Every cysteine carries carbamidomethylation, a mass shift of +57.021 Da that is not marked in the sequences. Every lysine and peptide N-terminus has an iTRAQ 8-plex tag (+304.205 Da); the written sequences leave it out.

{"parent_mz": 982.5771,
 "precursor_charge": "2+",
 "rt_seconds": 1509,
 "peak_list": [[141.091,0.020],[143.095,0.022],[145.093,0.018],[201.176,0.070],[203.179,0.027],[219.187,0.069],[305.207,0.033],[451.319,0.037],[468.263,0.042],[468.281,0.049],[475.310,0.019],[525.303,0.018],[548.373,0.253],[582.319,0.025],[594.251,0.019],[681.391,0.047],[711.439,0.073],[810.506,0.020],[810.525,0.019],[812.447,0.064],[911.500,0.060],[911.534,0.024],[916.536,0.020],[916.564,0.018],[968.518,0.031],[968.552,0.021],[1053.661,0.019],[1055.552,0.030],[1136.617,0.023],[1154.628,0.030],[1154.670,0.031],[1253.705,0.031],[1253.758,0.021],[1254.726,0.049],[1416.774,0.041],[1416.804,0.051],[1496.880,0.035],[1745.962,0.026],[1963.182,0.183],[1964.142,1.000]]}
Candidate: YGGVMVGSVVYPK
ID confidence: almost certain
Calculated mass: 1963.1062 Da
Intensity explained: 32%
Bonds covered: 12 of 12
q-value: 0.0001
Neutral mass: 1963.140 Da
Peaks accounted for: 451.319 y1 | 468.281 b1 | 525.303 b2 | 548.373 y2 | 582.319 b3 | 681.391 b4 | 711.439 y3 | 810.506 y4 | 812.447 b5 | 911.500 b6 | 968.518 b7 | 1055.552 b8 | 1136.617 b9-18 | 1154.628 b9 | 1253.705 b10 | 1416.774 b11 | 1496.880 y12

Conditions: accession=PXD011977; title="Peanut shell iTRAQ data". Organism: Arachis hypogaea. The peptides result from digestion with trypsin. Spectra from TripleTOF 5600.